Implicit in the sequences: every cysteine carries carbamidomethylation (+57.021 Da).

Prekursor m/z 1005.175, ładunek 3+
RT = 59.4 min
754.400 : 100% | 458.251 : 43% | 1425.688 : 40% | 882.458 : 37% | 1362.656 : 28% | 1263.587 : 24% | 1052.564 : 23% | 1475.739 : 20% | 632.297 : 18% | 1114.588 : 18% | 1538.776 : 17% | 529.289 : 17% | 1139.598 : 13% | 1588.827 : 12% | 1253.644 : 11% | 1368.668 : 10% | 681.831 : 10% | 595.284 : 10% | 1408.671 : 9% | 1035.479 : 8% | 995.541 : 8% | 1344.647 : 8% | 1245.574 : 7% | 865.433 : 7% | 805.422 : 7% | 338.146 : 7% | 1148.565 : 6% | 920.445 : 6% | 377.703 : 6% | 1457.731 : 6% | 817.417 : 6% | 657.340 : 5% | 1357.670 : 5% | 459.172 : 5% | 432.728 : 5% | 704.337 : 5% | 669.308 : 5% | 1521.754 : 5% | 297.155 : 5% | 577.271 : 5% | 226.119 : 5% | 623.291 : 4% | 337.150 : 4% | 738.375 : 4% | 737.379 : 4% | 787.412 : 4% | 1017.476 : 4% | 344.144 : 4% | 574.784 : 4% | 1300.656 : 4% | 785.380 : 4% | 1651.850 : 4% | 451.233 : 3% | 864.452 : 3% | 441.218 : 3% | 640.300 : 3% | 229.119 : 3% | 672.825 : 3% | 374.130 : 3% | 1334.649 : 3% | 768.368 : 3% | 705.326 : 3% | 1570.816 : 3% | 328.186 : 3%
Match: EAHLGSPIDDLDVILGDNSGIQPQAPWR, probability 99%
Calculated mass: 3012.4941 Da | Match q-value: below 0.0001 | Source protein: MABP domain-containing protein (FRAAL0413, Q0RTL0) | Neutral mass: 3012.503 Da
Annotation: 458.25 = y3+, 529.29 = y4+, 754.40 = y6+, 377.70 = y6++, 882.46 = y7+, 995.54 = y8+, 1052.56 = y9+, 1139.60 = y10+, 1253.64 = y11+, 1368.67 = y12+, 1425.69 = y13+, 1538.78 = y14+, 1651.85 = y15+, 338.15 = b3+, 451.23 = b4+, 226.12 = b4++, 595.28 = b6+, 805.42 = b8+, 920.45 = b9+, 1035.48 = b10+, 1148.57 = b11+, 574.78 = b11++, 1263.59 = b12+, 632.30 = b12++, 1362.66 = b13+, 681.83 = b13++, 1475.74 = b14+, 738.38 = b14++, 1588.83 = b15+, 737.38 = y6-NH3+, 865.43 = y7-NH3+, 1408.67 = y13-NH3+, 704.34 = y13-H2O++, 1521.75 = y14-NH3+, 577.27 = b6-H2O+, 787.41 = b8-H2O+, 1245.57 = b12-H2O+, 623.29 = b12-H2O++, 1344.65 = b13-H2O+, 672.83 = b13-H2O++, 1457.73 = b14-H2O+, 1570.82 = b15-H2O+, 229.12 = internal ID, 297.16 = internal PQA, 328.19 = internal LDV, 344.14 = internal IDD, 374.13 = internal GDNS, 459.17 = internal DDLD, 669.31 = internal PIDDLD
Probable second peptide in the scan: AVGIDLGTTNSVVSVLEGGEPTVIANAEGSR (3+), giving 817.42 = y8+, 1114.59 = y11+, 1300.66 = y13+, 1357.67 = y14+

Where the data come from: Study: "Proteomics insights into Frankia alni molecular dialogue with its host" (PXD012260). Sample: Frankia alni ACN14a. Experimental condition: strain: ACN14a. Proteolytic enzyme: trypsin. Recorded on Q Exactive.